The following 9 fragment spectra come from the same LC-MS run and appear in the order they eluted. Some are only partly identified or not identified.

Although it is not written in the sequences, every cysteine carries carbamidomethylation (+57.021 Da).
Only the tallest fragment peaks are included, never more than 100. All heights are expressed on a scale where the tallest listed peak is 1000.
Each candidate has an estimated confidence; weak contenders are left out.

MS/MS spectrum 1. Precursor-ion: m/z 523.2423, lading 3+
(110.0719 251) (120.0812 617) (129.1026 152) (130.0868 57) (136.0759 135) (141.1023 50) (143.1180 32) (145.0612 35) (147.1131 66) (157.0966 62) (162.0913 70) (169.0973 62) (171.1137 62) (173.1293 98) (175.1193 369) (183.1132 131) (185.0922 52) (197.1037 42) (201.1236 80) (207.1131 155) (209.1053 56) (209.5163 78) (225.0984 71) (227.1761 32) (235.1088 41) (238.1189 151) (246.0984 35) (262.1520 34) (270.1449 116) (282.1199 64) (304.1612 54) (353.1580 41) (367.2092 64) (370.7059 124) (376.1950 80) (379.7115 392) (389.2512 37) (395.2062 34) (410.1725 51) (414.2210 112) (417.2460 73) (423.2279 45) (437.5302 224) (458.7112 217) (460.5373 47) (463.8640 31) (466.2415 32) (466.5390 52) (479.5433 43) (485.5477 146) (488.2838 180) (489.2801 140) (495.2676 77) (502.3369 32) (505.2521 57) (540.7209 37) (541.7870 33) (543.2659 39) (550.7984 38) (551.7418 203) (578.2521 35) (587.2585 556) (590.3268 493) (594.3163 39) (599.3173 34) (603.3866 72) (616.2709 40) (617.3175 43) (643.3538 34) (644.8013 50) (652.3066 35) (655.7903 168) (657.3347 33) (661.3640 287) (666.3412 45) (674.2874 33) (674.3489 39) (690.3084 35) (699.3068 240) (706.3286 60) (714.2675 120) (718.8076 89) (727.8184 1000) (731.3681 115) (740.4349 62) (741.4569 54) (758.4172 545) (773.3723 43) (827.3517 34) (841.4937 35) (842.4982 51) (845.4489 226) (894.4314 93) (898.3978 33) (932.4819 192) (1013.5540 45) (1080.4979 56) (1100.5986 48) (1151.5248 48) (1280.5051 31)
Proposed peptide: IGSHAGEYGGEALER, carrying a sodium ion in place of a proton (+21.982 Da) at an undetermined site, 90%
Protein match: Hemoglobin subunit alpha (HBA, P68235)
Identified fragments:
727.8184  y14++
587.2585  y11++
175.1193  y1
110.0719  H immonium
699.3068  y13++
437.5302  y12+++
551.7418  y10++
488.2838  y4
655.7903  y12++
485.5477  y14+++
136.0759  Y immonium
731.3681  y7
894.4314  y8
718.8076  y14-H2O++
417.2460  y3
282.1199  int(GSH)
367.2092  a4
171.1137  b2
505.2521  b6-H2O
304.1612  y2
466.5390  y13+++
410.1725  b8-H2O++
353.1580  int(GSHA)
674.3489  y6
540.7209  b11++
690.3084  y13-H2O++
578.2521  y11-H2O++
395.2062  b4
599.3173  y5-H2O
674.2874  b7
143.1180  a2
466.2415  b5

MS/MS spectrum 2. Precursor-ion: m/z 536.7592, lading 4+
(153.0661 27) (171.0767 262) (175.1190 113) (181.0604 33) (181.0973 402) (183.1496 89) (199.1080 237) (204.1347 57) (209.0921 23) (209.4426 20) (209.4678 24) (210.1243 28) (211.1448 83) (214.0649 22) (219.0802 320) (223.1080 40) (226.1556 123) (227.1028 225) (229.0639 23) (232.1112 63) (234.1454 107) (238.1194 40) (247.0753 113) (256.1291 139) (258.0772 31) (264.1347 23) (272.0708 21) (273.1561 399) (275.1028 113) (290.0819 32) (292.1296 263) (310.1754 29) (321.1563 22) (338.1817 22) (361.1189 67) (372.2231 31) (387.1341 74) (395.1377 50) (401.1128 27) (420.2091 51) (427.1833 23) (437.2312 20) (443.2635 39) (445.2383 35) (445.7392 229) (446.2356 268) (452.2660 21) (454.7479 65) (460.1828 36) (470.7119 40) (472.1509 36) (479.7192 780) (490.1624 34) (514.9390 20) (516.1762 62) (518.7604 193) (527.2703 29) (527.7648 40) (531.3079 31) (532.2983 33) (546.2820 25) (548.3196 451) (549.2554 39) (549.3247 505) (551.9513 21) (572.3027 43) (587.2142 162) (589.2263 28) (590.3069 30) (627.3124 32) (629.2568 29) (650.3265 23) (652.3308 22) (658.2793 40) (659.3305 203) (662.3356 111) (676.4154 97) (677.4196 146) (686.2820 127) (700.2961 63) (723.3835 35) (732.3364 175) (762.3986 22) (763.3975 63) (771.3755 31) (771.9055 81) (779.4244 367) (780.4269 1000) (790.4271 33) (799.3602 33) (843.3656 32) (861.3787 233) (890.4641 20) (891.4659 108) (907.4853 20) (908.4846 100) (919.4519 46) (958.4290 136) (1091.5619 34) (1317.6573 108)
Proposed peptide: DMEPEPKPEAETKLEGESK, 99%
Mods: none
Monoisotopic mass: 2142.9991 Da
Protein match: Apolipoprotein E (APOE, A0A384BKM2)
Identified fragments:
219.0802  a2
659.3305  y12++
247.0753  b2
662.3356  y6
1317.6573  y12
234.1454  y2
771.9055  y14++
763.3975  y14-NH3++
420.2091  y4
549.2554  y5
723.3835  y13++
1091.5619  y10
790.4271  y7
590.3069  y16+++
546.2820  y10++
650.3265  y12-H2O++
229.0639  b2-H2O
514.9390  y14+++

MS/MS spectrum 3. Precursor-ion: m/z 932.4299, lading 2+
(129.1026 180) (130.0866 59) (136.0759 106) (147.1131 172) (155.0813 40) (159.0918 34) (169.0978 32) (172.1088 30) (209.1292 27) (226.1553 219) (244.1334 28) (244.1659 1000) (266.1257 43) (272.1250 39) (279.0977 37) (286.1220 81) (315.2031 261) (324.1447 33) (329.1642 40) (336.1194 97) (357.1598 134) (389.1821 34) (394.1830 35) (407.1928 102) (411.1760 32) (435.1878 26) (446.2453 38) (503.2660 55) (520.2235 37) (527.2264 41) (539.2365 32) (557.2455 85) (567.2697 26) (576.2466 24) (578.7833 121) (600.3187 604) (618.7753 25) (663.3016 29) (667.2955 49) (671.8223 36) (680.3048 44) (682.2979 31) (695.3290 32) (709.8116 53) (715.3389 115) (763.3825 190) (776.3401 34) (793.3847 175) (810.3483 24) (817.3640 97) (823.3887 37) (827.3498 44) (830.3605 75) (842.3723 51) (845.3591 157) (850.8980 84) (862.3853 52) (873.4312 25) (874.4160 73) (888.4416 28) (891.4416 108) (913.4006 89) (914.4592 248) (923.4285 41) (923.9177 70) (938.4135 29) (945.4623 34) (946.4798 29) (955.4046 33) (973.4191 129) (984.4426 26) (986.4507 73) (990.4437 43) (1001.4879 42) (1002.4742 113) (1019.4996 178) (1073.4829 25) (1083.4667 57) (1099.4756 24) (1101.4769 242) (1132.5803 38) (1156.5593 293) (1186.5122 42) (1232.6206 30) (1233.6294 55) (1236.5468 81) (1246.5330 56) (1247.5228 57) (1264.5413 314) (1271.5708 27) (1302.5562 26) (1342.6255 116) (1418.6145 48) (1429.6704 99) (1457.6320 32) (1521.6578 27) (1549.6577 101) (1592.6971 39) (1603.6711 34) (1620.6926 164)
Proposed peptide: YN(+0.98)GVSWHQQYPGMAPK, 99%
Mods: deamidation on N2
Monoisotopic mass: 1862.8410 Da
Identified fragments:
244.1659  y2
600.3187  y6
1264.5413  b10
1156.5593  y10
315.2031  y3
1101.4769  b9
226.1553  y2-H2O
763.3825  y7
129.1026  y1-H2O
1019.4996  y9
793.3847  y14++
147.1131  y1
1620.6926  b14
845.3591  b7
357.1598  int(PGMA)
973.4191  b8
578.7833  y10++
715.3389  y12++
1002.4742  y9-NH3
891.4416  y8
136.0759  Y immonium
407.1928  a4
1549.6577  b13
1429.6704  y12
336.1194  b3
817.3640  a7
557.2455  int(HQQY)
850.8980  y15++
1236.5468  a10
286.1220  int(PGM)
874.4160  y8-NH3
923.9177  precursor-NH3++
130.0866  y1-NH3
1247.5228  b10-NH3
1083.4667  b9-H2O
1246.5330  b10-H2O
503.2660  y5
709.8116  b12++
1418.6145  b12
827.3498  b7-H2O
266.1257  int(HQ)
923.4285  precursor-H2O++
155.0813  int(PG)
1592.6971  a14
272.1250  int(N(+0.98)GV)
446.2453  y4
279.0977  b2
671.8223  y11++
394.1830  int(HQQ)
159.0918  W immonium
1603.6711  b14-NH3
389.1821  int(QYP)
955.4046  b8-H2O
324.1447  int(WH)
411.1760  int(SWH)
539.2365  int(SWHQ)
169.0978  int(AP)
1521.6578  a13
435.1878  b4
1073.4829  a9

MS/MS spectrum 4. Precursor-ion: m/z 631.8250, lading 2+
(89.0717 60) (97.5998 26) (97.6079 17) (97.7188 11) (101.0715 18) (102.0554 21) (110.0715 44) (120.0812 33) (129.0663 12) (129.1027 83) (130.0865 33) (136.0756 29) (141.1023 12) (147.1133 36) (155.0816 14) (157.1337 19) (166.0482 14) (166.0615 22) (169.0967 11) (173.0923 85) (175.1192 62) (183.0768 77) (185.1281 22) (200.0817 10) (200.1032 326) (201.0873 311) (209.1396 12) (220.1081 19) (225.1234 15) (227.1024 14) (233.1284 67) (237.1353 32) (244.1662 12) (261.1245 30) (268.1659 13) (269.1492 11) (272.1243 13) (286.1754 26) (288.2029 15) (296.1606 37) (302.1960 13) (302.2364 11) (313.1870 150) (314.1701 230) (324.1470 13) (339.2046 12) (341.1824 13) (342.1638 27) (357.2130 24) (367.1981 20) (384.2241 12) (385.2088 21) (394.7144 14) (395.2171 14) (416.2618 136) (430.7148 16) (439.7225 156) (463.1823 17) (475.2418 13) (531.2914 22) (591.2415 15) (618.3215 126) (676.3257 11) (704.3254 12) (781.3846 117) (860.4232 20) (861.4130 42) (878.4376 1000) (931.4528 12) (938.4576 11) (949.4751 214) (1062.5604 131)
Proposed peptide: AQ(+0.98)LAPYSDQLR, 85% / AQLAPYSDQLR as its M+1 isotope, 10%
Mods: deamidation on Q2
Monoisotopic mass: 1261.6303 Da
Protein match: Apolipoprotein A-I (APOA1, A0A452S0P0)
Identified fragments, taking the likeliest candidate:
878.4376  y7
201.0873  b2
314.1701  b3
949.4751  y8
439.7225  y7++
416.2618  y3
1062.5604  y9
618.3215  y5
781.3846  y6
173.0923  a2
183.0768  b2-H2O
233.1284  int(PY-CO)
175.1192  y1
861.4130  y7-NH3
296.1606  b3-H2O
261.1245  int(PY)
136.0756  Y immonium
286.1754  a3
357.2130  a4
185.1281  int(LA)
531.2914  y4
385.2088  b4
860.4232  y7-H2O
367.1981  b4-H2O
157.1337  int(LA-CO)
101.0715  Q immonium
463.1823  int(PYSD)
430.7148  y7-H2O++
591.2415  int(PYSDQ)
288.2029  y2
475.2418  y8++
141.1023  int(AP-CO)
704.3254  int(PYSDQL)
169.0967  int(AP)

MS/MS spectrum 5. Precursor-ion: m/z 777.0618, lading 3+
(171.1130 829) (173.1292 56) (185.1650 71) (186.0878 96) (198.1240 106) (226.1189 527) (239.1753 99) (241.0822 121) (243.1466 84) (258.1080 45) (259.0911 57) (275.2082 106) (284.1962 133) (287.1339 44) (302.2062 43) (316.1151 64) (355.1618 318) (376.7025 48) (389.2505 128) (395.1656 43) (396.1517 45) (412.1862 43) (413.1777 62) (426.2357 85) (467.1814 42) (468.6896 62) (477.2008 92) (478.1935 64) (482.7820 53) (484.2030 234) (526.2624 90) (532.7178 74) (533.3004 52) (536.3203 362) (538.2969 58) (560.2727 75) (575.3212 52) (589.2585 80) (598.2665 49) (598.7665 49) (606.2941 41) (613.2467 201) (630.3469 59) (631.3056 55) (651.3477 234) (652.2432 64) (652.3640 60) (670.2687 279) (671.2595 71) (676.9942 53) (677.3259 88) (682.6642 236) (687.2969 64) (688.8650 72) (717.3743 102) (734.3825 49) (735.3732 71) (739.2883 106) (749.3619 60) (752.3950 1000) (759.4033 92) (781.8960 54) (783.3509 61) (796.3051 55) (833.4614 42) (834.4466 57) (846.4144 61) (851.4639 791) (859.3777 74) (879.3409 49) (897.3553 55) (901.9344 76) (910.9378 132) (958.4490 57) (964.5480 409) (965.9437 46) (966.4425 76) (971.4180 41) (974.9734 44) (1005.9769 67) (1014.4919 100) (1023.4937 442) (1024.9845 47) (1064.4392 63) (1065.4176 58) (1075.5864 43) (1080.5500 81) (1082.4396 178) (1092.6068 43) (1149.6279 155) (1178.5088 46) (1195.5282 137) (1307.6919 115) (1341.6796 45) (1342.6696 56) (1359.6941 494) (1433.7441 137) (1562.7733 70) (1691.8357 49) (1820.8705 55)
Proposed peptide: AVLPQEEEGS(-18.01)GTGQLVTDFNKK, 80% / AVLPQEEEGSGT(-18.01)GQLVTDFNKK, 10%
Identified fragments, taking the likeliest candidate:
752.3950  y6
171.1130  b2
851.4639  y7
226.1189  int(PQ)
1359.6941  y13-NH3
1023.4937  y19++
964.5480  y8
536.3203  y4
355.1618  int(PQE)
670.2687  int(PQEEEG)
682.6642  y19+++
651.3477  y5
484.2030  int(PQEE)
613.2467  int(PQEEE)
1149.6279  y10
1433.7441  y14
284.1962  b3
910.9378  y17++
389.2505  y3
241.0822  int(EE-H2O)
1307.6919  y12
198.1240  int(PQ-CO)
275.2082  y2
717.3743  y14++
1014.4919  y19-H2O++
186.0878  int(GQ)
426.2357  y7++
243.1466  int(NK)
901.9344  y17-H2O++
688.8650  y13++
735.3732  y6-NH3
1562.7733  y15
478.1935  int(TDFN)
316.1151  int(EEG)
846.4144  y16++
538.2969  y9-NH3++
259.0911  int(EE)
1820.8705  y17
781.8960  y15++
482.7820  y8++
575.3212  y10++
734.3825  y6-H2O
1691.8357  y16
376.7025  y6++
258.1080  int(QE)
974.9734  y18++
287.1339  int(TGQ)
1092.6068  y9
1075.5864  y9-NH3
833.4614  y7-H2O

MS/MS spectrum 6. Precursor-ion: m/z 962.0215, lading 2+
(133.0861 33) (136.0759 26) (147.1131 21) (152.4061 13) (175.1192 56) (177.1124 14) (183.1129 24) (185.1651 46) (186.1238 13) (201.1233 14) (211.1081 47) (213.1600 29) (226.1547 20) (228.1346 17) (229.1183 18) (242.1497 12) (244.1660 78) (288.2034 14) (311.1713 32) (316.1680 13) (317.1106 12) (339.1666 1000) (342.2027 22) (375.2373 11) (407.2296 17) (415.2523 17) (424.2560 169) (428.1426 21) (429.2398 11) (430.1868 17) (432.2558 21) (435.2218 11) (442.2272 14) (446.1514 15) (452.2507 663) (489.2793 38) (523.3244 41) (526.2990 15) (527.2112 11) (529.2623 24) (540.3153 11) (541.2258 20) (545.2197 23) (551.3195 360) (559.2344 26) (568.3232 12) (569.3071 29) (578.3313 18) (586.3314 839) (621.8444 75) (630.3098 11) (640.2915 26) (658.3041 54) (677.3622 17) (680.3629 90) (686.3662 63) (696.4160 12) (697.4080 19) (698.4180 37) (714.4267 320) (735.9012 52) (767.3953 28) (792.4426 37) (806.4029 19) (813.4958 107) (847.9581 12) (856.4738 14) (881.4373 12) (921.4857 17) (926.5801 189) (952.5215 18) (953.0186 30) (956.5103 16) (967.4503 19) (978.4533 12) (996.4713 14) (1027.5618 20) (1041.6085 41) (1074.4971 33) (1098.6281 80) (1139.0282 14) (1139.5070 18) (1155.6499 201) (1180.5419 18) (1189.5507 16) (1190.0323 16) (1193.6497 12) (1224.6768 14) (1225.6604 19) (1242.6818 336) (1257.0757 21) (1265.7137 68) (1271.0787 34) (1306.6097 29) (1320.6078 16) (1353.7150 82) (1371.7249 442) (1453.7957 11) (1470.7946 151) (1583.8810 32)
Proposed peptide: none found

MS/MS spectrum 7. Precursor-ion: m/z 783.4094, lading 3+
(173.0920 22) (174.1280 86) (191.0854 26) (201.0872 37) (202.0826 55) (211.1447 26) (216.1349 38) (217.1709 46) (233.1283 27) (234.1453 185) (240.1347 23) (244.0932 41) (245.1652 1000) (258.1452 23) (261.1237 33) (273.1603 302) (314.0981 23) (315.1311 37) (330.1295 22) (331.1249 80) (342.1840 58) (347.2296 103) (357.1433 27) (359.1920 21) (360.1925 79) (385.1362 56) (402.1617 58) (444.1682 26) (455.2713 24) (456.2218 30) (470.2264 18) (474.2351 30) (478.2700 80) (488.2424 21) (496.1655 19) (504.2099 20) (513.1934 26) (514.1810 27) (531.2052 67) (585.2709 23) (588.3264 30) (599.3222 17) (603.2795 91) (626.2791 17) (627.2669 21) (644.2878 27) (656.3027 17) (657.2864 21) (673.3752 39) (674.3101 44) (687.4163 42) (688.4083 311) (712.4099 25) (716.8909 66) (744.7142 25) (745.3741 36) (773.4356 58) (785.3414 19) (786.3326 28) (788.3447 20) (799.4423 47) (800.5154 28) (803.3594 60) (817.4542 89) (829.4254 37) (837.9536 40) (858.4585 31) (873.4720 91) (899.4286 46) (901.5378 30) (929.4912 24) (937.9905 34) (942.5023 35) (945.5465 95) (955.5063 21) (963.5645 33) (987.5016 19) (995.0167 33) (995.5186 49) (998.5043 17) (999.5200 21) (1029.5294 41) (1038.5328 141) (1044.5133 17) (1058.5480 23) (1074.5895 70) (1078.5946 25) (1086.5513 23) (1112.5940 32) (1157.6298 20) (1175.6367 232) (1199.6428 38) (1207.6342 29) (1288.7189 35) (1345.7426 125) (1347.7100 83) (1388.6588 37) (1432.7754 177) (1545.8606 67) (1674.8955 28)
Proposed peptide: (+26.02)-VFSNEAELSGITEKEPLMLSK, 65% / something unlisted, 35%
Identified fragments:
245.1652  a2
688.4083  y6
273.1603  b2
1175.6367  y10
234.1453  y2
1432.7754  y13
1038.5328  y19++
1345.7426  y12
347.2296  y3
945.5465  y8
873.4720  y16++
603.2795  b5
817.4542  y7
478.2700  y4
331.1249  int(SNE)
360.1925  b3
1074.5895  y9
1545.8606  y14
716.8909  y13++
803.3594  b7
773.4356  y14++
402.1617  int(SNEA)
342.1840  b3-H2O
202.0826  int(SN)
995.5186  y18++ 13C
799.4423  y7-H2O
674.3101  b6
244.0932  int(NE)
1029.5294  y19-H2O++
837.9536  y15++
673.3752  y12++
216.1349  y2-H2O
201.0872  int(EA)
315.1311  int(NEA)
1288.7189  y11
937.9905  y17++
995.0167  y18++
474.2351  b4
456.2218  b4-H2O
588.3264  y10++
786.3326  b7-NH3
1674.8955  y15
211.1447  int(PL)
455.2713  int(PLML)
258.1452  int(EK)
585.2709  b5-H2O
240.1347  int(EK-H2O)
173.0920  int(EA-CO)
330.1295  int(EAE)
359.1920  int(TEK)
657.2864  b6-NH3
1157.6298  y10-H2O
785.3414  b7-H2O
656.3027  b6-H2O

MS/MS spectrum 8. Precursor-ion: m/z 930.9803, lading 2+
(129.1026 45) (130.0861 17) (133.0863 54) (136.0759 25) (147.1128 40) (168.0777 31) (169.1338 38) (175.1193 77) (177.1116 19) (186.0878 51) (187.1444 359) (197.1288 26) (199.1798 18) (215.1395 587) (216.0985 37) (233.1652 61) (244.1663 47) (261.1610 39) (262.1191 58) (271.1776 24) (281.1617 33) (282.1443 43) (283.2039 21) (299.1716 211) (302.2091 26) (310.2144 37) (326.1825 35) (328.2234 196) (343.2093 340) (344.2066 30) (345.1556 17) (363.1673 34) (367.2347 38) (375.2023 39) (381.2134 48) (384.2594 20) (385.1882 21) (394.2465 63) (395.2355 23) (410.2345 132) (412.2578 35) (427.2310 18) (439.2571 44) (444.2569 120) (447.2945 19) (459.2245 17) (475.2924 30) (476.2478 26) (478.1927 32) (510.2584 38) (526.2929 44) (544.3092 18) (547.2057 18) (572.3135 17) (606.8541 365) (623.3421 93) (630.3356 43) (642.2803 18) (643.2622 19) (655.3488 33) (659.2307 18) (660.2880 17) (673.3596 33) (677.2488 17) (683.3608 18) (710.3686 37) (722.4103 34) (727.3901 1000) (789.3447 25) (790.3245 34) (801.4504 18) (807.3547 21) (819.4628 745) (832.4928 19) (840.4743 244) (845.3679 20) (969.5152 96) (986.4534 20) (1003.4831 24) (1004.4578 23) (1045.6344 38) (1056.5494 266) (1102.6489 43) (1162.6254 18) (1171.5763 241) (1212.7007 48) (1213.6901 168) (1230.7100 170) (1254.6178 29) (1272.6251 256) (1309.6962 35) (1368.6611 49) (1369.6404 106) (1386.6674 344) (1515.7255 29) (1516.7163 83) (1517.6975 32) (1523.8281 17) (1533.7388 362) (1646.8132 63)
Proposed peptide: TLIFNTNSK(+27.99)PSWTPAR, 30% / TLIFNTNS(+27.99)KPSWTPAR, 30% / TLIFNTNSKPS(+27.99)WTPAR, 25% / something unlisted, 15%
Protein match: Ig-like domain-containing protein (A0A452R730)
Identified fragments, taking the likeliest candidate:
215.1395  b2
1533.7388  y13
187.1444  a2
1386.6674  y12
343.2093  y3
1272.6251  y11
1171.5763  y10
328.2234  b3
444.2569  y4
1369.6404  y12-NH3
1516.7163  y13-NH3
175.1193  y1
1646.8132  y14
1368.6611  y12-H2O
630.3356  y5
375.2023  int(IFN)
310.2144  b3-H2O
326.1825  y3-NH3
363.1673  int(FNT)
673.3596  b6-NH3
475.2924  b4
1254.6178  y11-H2O
1515.7255  y13-H2O
197.1288  b2-H2O
476.2478  int(IFNT)
385.1882  int(WTP)
447.2945  a4
427.2310  y4-NH3
572.3135  b5-NH3
345.1556  int(FNT-H2O)

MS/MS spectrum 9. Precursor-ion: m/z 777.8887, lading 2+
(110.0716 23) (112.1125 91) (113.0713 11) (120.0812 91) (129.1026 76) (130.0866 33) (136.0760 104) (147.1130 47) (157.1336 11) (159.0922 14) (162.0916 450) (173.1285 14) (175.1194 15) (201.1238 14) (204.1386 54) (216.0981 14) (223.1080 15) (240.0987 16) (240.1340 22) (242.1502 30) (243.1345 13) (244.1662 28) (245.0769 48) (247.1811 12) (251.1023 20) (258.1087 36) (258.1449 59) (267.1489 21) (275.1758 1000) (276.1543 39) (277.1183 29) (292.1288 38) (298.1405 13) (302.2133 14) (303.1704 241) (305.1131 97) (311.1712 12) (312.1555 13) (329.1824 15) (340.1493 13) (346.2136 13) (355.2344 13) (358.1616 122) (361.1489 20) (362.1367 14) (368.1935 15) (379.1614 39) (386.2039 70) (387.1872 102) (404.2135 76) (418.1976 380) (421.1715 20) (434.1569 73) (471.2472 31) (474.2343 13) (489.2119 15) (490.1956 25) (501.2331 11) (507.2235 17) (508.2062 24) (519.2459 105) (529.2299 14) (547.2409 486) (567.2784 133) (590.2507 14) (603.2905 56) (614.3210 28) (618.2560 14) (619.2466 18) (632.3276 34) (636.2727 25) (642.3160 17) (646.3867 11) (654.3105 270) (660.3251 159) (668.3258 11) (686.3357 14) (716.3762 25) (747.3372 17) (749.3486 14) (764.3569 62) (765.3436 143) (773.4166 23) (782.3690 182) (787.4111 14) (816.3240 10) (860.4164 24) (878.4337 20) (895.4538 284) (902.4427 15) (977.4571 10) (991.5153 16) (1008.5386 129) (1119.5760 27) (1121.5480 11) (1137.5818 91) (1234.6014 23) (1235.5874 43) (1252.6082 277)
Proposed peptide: (+26.02)-LYDELLQSYQEK, 85% / something unlisted, 15%
Mods: an acetaldehyde adduct on the N-terminus
Monoisotopic mass: 1553.7613 Da
Identified fragments:
275.1758  a2
547.2409  b4
418.1976  b3
895.4538  y7
1252.6082  y10
654.3105  y5
303.1704  b2
782.3690  y6
660.3251  b5
765.3436  y6-NH3
567.2784  y4
1008.5386  y8
358.1616  int(DEL)
519.2459  a4
136.0760  Y immonium
387.1872  y3-NH3
112.1125  a1
1137.5818  y9
129.1026  y1-H2O
404.2135  y3
386.2039  y3-H2O
764.3569  y6-H2O
258.1449  y2-H2O
245.0769  int(DE)
147.1130  y1
1235.5874  y10-NH3
379.1614  int(QSY)
276.1543  y2
292.1288  int(YQ)
258.1087  int(QE)
632.3276  a5
130.0866  y1-NH3
471.2472  int(DELL)
242.1502  int(LQ)
1119.5760  y9-H2O
508.2062  int(SYQE)
1234.6014  y10-H2O
773.4166  b6
361.1489  int(QSY-H2O)
251.1023  int(SY)
421.1715  int(YQE)
878.4337  y7-NH3
642.3160  b5-H2O
507.2235  int(QSYQ)
991.5153  y8-NH3
240.0987  int(QE-H2O)
223.1080  int(SY-CO)
329.1824  int(LQS)
529.2299  b4-H2O
216.0981  int(QS)
355.2344  int(LLQ)
340.1493  int(DEL-H2O)
243.1345  int(EL)
311.1712  int(LQS-H2O)

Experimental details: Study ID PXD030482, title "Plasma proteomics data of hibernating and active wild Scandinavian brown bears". The sample was sourced from Ursus arctos arctos. The digesting enzyme was trypsin. For these measurements the instrument was Q Exactive HF and fragmentation was done by HCD.